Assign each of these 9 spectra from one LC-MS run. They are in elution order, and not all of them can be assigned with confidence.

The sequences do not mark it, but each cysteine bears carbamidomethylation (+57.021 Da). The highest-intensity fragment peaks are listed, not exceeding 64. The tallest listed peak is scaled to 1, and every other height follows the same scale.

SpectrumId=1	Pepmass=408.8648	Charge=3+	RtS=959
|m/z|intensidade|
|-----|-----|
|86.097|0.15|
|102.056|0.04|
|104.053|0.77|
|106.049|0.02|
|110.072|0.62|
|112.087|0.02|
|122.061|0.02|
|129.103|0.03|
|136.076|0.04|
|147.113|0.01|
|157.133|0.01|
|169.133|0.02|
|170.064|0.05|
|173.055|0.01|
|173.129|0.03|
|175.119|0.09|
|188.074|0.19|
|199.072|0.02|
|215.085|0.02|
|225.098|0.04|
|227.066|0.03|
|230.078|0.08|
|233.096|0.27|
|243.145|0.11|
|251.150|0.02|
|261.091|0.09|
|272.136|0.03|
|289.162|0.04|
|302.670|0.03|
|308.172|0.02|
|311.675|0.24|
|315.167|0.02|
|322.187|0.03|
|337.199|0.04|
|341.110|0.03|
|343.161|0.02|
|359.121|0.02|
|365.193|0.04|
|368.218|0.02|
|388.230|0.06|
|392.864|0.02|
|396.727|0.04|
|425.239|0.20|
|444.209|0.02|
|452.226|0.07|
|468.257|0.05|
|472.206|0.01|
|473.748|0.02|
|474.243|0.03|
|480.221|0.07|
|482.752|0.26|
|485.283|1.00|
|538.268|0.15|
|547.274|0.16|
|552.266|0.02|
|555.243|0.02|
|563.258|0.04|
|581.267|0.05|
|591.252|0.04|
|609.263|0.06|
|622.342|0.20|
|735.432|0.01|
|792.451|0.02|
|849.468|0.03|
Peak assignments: 175.119: y1 | 452.226: b8^2+ | 102.056: imm E | 104.053: imm M | 112.087: imm R-17
Candidates, best first:
1. FREAVNDAM(+15.99)R | 45%

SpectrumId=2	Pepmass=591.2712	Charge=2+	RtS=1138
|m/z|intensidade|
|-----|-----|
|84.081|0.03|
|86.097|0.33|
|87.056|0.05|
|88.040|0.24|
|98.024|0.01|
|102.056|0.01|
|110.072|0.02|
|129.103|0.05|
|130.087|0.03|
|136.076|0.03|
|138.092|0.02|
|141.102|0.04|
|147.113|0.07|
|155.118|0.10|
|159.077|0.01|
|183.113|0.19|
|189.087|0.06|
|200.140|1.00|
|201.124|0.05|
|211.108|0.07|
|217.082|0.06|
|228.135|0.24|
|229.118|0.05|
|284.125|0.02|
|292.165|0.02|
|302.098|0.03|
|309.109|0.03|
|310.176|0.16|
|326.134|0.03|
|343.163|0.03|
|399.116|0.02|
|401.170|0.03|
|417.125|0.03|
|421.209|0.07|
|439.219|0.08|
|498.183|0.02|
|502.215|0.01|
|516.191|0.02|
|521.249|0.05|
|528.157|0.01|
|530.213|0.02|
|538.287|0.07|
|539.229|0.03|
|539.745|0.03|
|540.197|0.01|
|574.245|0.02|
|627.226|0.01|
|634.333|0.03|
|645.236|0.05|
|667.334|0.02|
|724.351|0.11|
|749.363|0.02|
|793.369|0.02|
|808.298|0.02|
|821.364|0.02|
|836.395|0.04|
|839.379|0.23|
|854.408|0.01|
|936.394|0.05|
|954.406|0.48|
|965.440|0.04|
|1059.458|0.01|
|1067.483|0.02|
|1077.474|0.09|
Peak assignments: none
Candidates, best first: no reliable match
Some peaks fit a peptide that may have been co-isolated: NLDNGEVEYK [z=2] - 147.113: y1 | 228.135: b2 | 310.176: y2 | 343.163: b3 | 439.219: y3 | 538.287: y4 | 667.334: y5 | 724.351: y6

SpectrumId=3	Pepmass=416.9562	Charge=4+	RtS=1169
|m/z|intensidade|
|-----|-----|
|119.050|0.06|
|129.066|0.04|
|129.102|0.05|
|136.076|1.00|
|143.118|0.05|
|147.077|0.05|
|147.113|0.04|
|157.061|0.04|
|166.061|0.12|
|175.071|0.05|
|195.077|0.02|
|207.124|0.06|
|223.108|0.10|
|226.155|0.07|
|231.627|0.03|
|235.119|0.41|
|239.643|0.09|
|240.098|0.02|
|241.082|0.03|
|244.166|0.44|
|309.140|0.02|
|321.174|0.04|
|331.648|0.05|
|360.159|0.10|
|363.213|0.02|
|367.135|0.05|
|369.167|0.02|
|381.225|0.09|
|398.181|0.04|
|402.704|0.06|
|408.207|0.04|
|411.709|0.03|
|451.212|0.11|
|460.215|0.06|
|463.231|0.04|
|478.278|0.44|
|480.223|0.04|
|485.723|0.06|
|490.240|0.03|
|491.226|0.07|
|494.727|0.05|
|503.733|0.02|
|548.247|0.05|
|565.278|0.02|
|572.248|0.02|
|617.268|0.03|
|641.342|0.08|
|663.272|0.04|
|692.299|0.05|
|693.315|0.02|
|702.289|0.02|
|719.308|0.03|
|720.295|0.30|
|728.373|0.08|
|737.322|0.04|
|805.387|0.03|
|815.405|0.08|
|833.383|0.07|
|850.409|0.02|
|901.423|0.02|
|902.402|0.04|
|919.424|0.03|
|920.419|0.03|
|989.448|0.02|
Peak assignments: none
Candidates, best first: not identified

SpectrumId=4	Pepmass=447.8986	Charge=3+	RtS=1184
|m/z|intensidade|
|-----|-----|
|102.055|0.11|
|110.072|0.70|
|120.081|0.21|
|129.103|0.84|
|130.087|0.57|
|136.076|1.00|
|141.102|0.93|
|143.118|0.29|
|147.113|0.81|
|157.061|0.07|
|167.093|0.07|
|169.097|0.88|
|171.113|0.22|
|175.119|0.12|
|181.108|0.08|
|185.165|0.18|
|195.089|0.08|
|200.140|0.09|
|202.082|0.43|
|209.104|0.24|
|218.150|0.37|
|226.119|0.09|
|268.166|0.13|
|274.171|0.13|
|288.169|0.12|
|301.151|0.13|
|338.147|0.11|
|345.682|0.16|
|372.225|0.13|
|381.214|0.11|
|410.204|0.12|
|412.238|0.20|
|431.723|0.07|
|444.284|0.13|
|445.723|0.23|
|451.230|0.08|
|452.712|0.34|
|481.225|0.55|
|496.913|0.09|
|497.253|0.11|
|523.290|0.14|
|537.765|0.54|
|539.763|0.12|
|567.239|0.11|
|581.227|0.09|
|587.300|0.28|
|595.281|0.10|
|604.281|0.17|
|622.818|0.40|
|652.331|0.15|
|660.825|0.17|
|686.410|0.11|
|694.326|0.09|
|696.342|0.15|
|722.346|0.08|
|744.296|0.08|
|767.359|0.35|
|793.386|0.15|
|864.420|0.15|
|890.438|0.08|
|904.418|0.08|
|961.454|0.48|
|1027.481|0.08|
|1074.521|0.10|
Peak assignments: none
Candidates, best first: unidentified

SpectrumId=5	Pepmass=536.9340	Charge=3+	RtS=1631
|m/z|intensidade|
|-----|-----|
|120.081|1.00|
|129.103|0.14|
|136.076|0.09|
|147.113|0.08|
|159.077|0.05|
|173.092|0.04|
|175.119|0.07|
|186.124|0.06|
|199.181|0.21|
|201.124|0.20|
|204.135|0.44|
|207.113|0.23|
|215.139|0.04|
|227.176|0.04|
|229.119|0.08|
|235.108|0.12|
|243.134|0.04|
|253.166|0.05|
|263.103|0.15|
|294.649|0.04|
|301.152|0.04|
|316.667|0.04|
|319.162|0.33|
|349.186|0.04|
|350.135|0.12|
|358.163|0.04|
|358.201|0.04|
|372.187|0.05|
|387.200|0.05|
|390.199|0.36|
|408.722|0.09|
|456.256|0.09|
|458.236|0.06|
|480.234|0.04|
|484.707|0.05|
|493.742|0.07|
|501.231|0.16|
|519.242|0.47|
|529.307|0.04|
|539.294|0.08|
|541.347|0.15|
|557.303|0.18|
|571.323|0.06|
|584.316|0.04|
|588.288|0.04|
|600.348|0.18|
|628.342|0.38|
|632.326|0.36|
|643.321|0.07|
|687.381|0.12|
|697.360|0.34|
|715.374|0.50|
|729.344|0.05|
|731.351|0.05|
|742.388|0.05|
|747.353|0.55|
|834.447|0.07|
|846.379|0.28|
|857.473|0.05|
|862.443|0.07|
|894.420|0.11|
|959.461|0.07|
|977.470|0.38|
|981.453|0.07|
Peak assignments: none
Candidates, best first: not identified

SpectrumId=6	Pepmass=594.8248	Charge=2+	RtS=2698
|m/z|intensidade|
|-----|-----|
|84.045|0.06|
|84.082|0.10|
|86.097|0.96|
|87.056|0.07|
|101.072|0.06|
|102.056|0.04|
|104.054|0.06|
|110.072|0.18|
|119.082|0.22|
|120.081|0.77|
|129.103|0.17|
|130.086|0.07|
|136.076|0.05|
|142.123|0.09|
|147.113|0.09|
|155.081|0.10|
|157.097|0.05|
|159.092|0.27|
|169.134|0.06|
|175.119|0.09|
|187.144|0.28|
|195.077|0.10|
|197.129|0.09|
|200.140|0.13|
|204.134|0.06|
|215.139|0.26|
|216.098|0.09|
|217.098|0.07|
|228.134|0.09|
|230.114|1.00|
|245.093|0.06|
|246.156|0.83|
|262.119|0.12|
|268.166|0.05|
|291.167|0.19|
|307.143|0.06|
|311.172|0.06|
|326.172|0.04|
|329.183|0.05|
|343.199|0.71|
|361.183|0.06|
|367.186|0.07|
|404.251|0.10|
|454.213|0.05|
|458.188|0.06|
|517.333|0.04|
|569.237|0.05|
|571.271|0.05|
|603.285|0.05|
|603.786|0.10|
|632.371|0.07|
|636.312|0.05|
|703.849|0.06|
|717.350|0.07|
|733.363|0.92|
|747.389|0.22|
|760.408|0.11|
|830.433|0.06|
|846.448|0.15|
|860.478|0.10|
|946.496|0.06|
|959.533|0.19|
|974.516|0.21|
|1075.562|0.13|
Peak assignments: none
Candidates, best first: no confident match

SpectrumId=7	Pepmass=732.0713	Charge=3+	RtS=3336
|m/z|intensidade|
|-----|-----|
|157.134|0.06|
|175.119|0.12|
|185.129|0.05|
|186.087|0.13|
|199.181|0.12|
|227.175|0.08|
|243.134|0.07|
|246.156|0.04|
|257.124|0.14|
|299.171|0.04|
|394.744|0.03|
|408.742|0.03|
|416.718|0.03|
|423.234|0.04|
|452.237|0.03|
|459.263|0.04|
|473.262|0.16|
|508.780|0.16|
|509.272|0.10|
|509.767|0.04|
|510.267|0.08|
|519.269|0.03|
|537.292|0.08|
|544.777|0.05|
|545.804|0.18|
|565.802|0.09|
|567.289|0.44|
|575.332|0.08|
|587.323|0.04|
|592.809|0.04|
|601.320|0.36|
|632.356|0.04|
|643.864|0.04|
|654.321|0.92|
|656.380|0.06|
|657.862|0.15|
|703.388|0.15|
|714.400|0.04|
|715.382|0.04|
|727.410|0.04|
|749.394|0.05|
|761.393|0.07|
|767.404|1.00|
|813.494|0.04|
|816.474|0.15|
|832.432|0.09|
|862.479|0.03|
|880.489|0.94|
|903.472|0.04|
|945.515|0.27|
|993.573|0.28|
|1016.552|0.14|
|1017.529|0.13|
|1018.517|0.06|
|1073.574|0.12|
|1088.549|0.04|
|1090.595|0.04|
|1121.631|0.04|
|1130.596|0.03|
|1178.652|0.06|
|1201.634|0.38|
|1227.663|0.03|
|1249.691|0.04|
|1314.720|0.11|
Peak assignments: none
Candidates, best first: none found

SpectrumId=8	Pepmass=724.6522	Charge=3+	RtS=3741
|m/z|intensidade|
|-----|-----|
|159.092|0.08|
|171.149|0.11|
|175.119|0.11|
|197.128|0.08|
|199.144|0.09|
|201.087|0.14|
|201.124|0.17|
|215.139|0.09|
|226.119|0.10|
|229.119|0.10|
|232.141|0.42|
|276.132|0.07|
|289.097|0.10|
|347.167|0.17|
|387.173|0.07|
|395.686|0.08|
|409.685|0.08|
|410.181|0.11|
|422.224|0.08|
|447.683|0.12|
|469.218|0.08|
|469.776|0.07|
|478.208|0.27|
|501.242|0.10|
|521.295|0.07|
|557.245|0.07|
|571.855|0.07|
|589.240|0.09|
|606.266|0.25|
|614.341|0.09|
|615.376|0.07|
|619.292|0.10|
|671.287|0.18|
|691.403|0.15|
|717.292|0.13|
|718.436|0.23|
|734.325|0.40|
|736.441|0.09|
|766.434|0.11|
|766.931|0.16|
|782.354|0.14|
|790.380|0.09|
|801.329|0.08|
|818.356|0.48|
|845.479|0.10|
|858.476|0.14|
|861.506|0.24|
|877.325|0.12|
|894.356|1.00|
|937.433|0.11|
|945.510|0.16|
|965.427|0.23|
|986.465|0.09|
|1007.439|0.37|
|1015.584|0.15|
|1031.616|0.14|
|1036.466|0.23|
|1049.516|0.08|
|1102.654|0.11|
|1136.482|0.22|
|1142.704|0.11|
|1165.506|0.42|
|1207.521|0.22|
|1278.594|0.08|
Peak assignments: none
Candidates, best first: unidentified

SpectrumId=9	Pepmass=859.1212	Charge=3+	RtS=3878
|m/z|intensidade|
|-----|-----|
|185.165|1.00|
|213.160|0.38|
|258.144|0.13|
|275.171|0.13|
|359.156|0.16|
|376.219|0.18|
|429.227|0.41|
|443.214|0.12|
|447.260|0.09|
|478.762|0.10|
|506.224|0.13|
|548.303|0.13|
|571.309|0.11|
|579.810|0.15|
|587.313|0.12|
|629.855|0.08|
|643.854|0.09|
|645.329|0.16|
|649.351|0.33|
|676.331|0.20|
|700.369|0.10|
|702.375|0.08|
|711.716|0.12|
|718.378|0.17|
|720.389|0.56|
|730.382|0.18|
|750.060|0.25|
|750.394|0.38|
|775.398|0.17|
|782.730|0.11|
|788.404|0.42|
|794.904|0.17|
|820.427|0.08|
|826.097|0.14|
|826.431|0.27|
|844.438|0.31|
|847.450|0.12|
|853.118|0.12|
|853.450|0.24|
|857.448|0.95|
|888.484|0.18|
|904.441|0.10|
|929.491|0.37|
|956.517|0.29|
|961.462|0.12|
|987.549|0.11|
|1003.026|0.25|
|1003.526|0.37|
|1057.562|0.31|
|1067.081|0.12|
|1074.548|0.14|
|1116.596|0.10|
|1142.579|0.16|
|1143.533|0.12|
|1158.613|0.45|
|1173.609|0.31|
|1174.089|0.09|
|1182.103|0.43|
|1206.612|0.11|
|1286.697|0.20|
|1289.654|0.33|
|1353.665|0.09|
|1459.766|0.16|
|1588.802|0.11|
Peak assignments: none
Candidates, best first: none found

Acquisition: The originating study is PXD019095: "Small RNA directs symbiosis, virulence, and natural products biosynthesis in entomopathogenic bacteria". Sampled organism(s): Photorhabdus laumondii. The study examines how the Hfq-dependent small RNA ArcZ controls specialized metabolite production in entomopathogenic bacteria by base-pairing with the mRNA of the repressor HexA. Label-free proteomics of bacterial cell pellets was used alongside transcriptomics to describe the regulon. The digesting enzyme was trypsin. Instrument: Q Exactive.